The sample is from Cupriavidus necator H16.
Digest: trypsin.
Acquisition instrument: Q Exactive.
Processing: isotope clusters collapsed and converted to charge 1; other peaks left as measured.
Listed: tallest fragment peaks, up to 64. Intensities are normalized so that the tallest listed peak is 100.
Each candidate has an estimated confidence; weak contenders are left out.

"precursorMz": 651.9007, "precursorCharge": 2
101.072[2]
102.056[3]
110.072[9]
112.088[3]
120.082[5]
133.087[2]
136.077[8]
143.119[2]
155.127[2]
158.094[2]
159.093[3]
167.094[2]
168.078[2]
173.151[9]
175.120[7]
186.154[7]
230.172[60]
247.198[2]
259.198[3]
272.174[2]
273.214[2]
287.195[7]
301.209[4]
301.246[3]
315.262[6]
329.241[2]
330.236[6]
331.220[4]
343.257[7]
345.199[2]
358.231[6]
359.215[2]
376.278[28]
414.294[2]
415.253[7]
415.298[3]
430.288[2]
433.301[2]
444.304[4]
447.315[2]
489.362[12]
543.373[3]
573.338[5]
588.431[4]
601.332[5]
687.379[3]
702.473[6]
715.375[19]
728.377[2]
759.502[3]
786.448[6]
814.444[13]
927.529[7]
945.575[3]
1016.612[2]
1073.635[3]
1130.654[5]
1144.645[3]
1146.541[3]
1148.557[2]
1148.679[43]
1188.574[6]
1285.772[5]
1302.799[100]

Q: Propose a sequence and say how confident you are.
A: (tmt)-GAGWNVIK(tmt)
Confidence: very high
Could also be: none found

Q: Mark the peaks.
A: 159.093 is immonium W, 230.172 is whole tag, 259.198 is a1, 287.195 is b1, 330.236 is a2, 358.231 is b2, 376.278 is y1, 415.253 is b3, 489.362 is y2, 573.338 is a4, 588.431 is y3, 601.332 is b4, 687.379 is a5, 702.473 is y4, 715.375 is b5, 786.448 is a6, 814.444 is b6, 927.529 is b7, 945.575 is y6, 1016.612 is y7, 1302.799 is parent

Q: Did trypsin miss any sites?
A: Count: 0.